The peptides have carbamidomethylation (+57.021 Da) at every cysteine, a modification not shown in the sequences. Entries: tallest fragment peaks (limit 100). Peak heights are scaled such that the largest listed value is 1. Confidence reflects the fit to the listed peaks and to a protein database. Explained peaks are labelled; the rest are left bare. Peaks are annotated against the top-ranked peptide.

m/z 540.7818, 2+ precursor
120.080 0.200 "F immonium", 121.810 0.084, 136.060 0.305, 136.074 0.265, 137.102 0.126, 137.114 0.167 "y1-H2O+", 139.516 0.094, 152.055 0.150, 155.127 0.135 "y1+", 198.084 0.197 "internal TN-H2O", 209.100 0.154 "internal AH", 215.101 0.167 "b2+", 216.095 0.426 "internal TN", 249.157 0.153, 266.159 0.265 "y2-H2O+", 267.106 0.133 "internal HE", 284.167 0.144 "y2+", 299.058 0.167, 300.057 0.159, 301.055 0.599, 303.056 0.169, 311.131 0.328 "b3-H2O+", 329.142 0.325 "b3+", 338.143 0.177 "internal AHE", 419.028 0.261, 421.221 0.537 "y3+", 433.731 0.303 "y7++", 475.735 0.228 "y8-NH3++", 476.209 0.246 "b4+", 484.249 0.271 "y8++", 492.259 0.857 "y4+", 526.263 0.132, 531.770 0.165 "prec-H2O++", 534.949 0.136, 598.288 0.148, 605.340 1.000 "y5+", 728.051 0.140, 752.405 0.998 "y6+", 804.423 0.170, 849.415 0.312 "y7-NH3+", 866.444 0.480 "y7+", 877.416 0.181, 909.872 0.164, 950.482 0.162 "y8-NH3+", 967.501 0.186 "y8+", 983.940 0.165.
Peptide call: (ac)-ATNFLAHEK(+8)
Conf.: very strong
Modifications: acetylation on the N-terminus and a heavy SILAC label on K9; Elemental formula: C42[13C]6H73N11[15N]2O15; Monoisotopic mass: 1079.5491 Da; Mass error: -0.1 ppm; Explained intensity: 69%; Bond coverage: 8 of 8; From protein: Elongation factor 1-delta (EEF1D, P29692); Protein positions: 2-10; Protein's organism: Homo sapiens; Observed mass: 1079.549 Da; Order taken from the database: none

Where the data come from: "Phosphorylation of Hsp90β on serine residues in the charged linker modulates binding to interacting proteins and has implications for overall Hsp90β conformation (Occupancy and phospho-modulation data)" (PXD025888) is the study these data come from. The sample was taken from Homo sapiens. Tandem mass spectra were obtained on Orbitrap Fusion.